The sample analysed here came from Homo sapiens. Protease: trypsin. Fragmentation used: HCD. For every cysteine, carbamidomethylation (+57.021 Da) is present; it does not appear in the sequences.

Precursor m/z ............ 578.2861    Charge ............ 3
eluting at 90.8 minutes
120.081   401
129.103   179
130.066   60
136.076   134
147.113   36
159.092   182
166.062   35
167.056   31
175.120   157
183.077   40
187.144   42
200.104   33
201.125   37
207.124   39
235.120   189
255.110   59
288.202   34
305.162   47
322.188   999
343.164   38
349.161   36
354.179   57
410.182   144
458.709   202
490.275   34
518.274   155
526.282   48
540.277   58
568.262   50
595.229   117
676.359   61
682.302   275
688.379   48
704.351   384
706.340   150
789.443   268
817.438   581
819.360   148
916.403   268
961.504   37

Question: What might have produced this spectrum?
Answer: DRVFWLPHNMDFR
Confidence in the match: almost certain

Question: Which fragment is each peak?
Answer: 120.081 = F immonium; 159.092 = W immonium; 175.120 = y1; 207.124 = internal PH-CO; 235.120 = internal PH; 255.110 = b2-NH3; 305.162 = y2-NH3; 322.188 = y2; 349.161 = internal PHN; 354.179 = b3-NH3; 410.182 = y6++; 458.709 = y7++; 518.274 = b4; 526.282 = b8++; 568.262 = y4; 595.229 = internal PHNMD; 676.359 = a5; 682.302 = y5; 704.351 = b5; 706.340 = b11++; 789.443 = a6; 817.438 = b6; 819.360 = y6; 916.403 = y7

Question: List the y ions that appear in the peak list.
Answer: y1, y2, y4, y5, y6 and y7.

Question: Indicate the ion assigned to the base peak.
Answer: For m/z 322.188, the assignment is y2: the last 2 residues (FR), charge 1+.

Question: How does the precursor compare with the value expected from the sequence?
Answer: The theoretical m/z is 578.2841, which gives an error of +3.5 ppm.

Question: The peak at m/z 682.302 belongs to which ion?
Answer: m/z 682.302 is identified as y5, representing the last 5 residues (NMDFR), charge 1+.